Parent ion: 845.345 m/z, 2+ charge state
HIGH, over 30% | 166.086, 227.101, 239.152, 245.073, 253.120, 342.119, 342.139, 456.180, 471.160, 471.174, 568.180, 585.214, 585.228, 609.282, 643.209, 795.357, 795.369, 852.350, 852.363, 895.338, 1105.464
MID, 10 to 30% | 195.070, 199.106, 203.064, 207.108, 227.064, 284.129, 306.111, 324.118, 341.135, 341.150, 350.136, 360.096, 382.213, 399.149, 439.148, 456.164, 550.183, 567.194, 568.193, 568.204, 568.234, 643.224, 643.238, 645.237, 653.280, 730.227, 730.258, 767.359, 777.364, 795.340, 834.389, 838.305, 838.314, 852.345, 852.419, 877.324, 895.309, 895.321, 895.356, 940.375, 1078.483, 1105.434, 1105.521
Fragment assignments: {"166.086": "y1", "195.070": "b2-17", "253.120": "y2", "284.129": "internal GPE", "324.118": "b3-17", "341.150": "b3", "350.136": "y3-18", "399.149": "internal GPED", "439.148": "b4-17", "456.180": "b4", "471.174": "internal PEDE", "567.194": "b5-18", "568.193": "b5-17", "568.234": "internal PEDEP", "585.214": "b5", "767.359": "a7", "777.364": "b7-18", "795.357": "b7", "834.389": "b8-18", "838.314": "y7", "852.363": "b8", "877.324": "y8-18", "895.338": "y8", "1078.483": "b10", "1105.464": "y10"}
Best hit: NPEDEPLGPEDEDSF
Assignment confidence: secure, 99%
Elemental formula: C71H100N16O32; Bond coverage: 8 of 14; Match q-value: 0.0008; Taxon: Homo sapiens

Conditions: The sample was sourced from Homo sapiens. Experimental condition: run type: fraction series; strain: IHW09031; material: HLA-homozygous B lymphoblastoid cells; medium: RPMI with 15% fetal bovine serum and sodium pyruvate; extract: HLA-DQ-bound peptides (SPVL3 antibody affinity eluate); fraction: RP-HPLC fraction 21. No protease was used to prepare these peptides. Data acquired on TripleTOF 5600.